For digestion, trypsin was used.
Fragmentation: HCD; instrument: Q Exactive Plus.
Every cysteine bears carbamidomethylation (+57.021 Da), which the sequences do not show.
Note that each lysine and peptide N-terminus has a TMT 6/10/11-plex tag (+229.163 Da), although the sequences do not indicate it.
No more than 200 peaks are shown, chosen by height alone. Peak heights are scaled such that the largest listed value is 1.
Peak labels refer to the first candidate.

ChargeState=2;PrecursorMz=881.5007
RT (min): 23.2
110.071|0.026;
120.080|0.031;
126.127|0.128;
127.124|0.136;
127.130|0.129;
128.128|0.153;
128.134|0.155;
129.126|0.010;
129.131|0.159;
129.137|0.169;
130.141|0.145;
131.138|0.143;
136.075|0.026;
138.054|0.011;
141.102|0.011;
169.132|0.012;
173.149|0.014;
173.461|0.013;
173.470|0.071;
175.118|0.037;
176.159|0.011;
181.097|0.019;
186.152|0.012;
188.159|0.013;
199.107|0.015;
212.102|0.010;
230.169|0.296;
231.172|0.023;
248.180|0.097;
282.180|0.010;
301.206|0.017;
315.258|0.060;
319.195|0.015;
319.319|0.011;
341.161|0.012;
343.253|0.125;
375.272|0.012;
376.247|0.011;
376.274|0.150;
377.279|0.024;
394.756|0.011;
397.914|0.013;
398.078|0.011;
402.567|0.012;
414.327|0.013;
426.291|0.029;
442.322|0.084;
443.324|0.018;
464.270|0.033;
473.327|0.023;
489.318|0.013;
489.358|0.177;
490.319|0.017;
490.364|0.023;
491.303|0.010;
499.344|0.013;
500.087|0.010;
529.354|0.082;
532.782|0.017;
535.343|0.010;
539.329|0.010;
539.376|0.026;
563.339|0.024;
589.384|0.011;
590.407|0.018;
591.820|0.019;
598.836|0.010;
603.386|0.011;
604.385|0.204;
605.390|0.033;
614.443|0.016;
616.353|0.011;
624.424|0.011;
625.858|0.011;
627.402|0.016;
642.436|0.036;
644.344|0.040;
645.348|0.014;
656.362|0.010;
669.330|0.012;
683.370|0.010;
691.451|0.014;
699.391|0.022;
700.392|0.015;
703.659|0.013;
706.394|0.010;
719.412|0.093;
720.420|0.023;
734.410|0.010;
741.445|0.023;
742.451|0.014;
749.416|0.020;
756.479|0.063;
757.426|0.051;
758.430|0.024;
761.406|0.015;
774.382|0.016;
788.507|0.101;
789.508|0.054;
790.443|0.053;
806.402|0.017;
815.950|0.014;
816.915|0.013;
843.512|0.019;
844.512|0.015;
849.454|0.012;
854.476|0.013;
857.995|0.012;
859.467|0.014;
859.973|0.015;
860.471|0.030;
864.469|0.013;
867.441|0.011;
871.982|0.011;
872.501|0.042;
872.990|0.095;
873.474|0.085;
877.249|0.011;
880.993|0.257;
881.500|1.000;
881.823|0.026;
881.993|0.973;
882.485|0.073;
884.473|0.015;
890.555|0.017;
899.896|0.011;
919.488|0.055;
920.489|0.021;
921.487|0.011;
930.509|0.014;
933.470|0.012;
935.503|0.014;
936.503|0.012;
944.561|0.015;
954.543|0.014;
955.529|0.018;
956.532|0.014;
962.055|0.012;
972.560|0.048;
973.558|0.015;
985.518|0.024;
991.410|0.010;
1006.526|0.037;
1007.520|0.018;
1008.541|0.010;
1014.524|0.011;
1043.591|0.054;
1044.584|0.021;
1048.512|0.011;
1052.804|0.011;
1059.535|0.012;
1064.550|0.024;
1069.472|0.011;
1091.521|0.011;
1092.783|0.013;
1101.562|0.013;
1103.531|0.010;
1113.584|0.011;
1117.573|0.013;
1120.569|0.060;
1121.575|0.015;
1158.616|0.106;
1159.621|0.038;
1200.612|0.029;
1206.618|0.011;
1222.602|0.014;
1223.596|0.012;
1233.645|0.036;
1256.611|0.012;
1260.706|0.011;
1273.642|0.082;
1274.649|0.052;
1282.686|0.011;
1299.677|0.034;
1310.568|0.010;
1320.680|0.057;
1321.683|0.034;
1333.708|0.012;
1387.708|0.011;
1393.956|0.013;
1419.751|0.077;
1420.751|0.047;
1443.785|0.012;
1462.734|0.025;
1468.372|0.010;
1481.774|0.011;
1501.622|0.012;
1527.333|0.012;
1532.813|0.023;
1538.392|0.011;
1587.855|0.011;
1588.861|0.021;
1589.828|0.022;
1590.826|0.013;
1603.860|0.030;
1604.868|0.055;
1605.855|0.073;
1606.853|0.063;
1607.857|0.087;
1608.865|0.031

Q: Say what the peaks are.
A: y1 376.27; y2 489.36; y3 604.39; y4 719.41; y5 790.44; y6 919.49; y7 1006.53; y8 1120.57; y9 1233.65; y10 1320.68; y11 1419.75; b1 343.25; b2 442.32; b3 529.35; b4 642.44; b5 756.48; b6 843.51; b7 972.56; b8 1043.59; b9 1158.62; b10 1273.64; y8-NH3 1103.53; b4-H2O 624.42; b7-H2O 954.54; b7-NH3 955.53; b10-NH3 1256.61; a1 315.26; a2 414.33; a4 614.44; a7 944.56; parent-H2O++ 872.50; parent-NH3++ 872.99; parent++ 881.50; cleaved tag 230.17; reporter ion 126.13; reporter ion 127.12; reporter ion 127.13; reporter ion 128.13; reporter ion 128.13; reporter ion 129.13; reporter ion 129.13; reporter ion 129.14; reporter ion 130.14; reporter ion 131.14; cleaved tag M+1 231.17; y1 M+1 377.28; b2 M+1 443.32; y2 M+1 490.36; y3 M+1 605.39; y4 M+1 720.42; b6 M+1 844.51; y6 M+1 920.49; y6 M+2 921.49; b7-NH3 M+1 956.53; b7 M+1 973.56; y8 M+1 1121.58; b9 M+1 1159.62; b10 M+1 1274.65; y10 M+1 1321.68; y11 M+1 1420.75

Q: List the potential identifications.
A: IVSLNSEAN[Deamidated]DLK (near certain)

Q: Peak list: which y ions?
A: y1, y2, y3, y4, y5, y6, y7, y8, y9, y10 and y11.

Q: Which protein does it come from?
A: Eukaryotic translation initiation factor 2 subunit gamma (CTHT_0054370, G0SBQ1, Chaetomium thermophilum), residues 363 to 374.